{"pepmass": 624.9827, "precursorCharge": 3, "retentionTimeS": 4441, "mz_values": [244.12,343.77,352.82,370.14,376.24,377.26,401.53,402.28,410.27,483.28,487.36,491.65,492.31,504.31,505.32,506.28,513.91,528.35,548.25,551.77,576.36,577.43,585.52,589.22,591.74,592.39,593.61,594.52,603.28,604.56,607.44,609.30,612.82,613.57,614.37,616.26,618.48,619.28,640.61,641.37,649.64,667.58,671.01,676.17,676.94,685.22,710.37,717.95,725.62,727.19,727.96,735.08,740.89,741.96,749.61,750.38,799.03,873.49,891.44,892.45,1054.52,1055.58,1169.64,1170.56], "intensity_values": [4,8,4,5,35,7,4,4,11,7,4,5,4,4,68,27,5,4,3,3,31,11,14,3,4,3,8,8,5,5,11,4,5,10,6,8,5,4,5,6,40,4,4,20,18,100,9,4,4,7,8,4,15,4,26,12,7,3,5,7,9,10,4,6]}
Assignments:
ion	m/z
y1 +K[+229.1629]	376.24
y2 +E	505.32
y3 +A	576.36
y5^2+ +DQ	410.27
y7^2+ +LY	548.25
y8^2+ +S	591.74
b4	528.35
b7 +YSL	891.44
b8 +Y	1054.52
b9 +D	1169.64
b9^2+	585.52
b10^2+ +Q	649.64
b11^2+ +A	685.22
b12^2+ +E	749.61
y2-H2O	487.36
b11-H2O^2+ or b11-NH3^2+	676.17
y1 isotope	377.26
y2 isotope	506.28
y3 isotope	577.43
Top candidate: NYLHYSLYDQAEK[+229.1629] [99%]
Mods: a TMT 6/10/11-plex tag on K13; Share of listed intensity explained: 60%; Source protein: 26S proteasome non-ATPase regulatory subunit 3 (PSMD3, O43242); Protein positions: 257-269; Taxon: Homo sapiens; Precursor neutral mass: 1871.926 Da; Residues whose order the peaks leave open: N1-H4

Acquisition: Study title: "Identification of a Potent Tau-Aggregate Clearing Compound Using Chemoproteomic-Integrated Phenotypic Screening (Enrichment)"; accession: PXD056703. Source organism: Homo sapiens. Recorded for this sample: strain: SH-SY5Y; material: cell lysate; extract: streptavidin enrichment of probe-labelled proteins. Digestion enzyme: trypsin. Setup: Orbitrap Fusion Lumos, CID. Low-resolution MS/MS; allow 0.5 m/z on fragment masses.